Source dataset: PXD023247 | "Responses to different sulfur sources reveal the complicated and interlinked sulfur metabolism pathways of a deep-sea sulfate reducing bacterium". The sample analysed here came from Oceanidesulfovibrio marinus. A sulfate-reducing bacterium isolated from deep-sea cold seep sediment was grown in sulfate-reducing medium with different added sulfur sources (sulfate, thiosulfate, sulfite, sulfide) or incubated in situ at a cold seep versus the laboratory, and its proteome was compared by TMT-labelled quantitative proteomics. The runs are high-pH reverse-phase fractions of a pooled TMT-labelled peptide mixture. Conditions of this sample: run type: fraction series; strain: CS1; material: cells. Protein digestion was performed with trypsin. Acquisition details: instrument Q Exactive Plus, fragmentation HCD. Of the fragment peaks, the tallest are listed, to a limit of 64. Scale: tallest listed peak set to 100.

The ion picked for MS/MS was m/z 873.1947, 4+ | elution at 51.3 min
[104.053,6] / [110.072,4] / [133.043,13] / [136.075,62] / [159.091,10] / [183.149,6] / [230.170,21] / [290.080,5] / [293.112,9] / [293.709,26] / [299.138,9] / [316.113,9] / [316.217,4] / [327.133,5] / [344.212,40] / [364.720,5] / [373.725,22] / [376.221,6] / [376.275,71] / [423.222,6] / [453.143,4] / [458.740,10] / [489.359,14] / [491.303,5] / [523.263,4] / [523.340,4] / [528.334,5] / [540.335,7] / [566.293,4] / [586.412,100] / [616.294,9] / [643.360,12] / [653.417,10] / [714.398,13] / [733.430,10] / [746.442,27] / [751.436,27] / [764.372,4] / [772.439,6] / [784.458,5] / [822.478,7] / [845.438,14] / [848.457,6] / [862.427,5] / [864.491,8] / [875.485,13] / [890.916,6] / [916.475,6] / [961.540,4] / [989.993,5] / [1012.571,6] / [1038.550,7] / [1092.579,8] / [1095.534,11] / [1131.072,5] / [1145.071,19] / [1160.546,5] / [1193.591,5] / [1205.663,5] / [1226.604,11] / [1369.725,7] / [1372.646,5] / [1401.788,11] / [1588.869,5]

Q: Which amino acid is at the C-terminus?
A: Lysine, symbol K.

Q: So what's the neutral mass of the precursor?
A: The neutral mass is 3488.750 Da, from (m/z − 1.00728) × 4.

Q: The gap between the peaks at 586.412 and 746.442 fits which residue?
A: Between the peaks lies a gap of 160.030, matching cysteine (C) with carbamidomethylation, for which the residue mass is 160.031.

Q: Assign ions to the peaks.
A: 376.275 y1 +K(+229.16); 489.359 y2 +I; 586.412 y3 +P; 293.709 y3^2; 746.442 y4 +C(+57.02); 373.725 y4^2; 875.485 y5 +E; 1038.550 y6 +Y; 344.212 b1 +(+229.16)-N; 528.334 b3 +AL; 643.360 b4 +D; 714.398 b5 +A; 845.438 b6 +M; 916.475 b7 +A; 1160.546 b9 +ED; 862.427 b14^2; 989.993 b17^2 +PGT; 1095.534 b19^2 +PN; 1145.071 b20^2 +V; 1226.604 b21^2 +Y; 1372.646 b23^2 +YE; 316.217 a1; 290.080 EC(+57.02) internal; 293.112 YE internal; 299.138 YY-28 internal; 316.113 AED internal; 327.133 YY internal; 453.143 YEC(+57.02) internal; 566.293 PGTPNV internal; 104.053 imm M; 110.072 imm H; 133.043 imm C(cam); 136.075 imm Y; 230.170 tag ion

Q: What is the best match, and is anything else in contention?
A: (+229.16)-NALDAMAEDAIEIHPGTPNVYYEC(+57.02)PIK(+229.16) (prob. 99%)

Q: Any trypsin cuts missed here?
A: No missed cleavages.

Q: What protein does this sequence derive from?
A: 2Fe-2S iron-sulfur cluster binding domain-containing protein (E8L03_11880, A0ABX6NH41), residues 312 to 338 (not unique: other genes encoding it, 1).

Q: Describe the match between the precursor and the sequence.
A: Using the theoretical m/z of 873.1913, one obtains an error of +3.9 ppm.

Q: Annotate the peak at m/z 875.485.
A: That peak, m/z 875.485, is y5: the last 5 residues (ECPIK), charge 1+.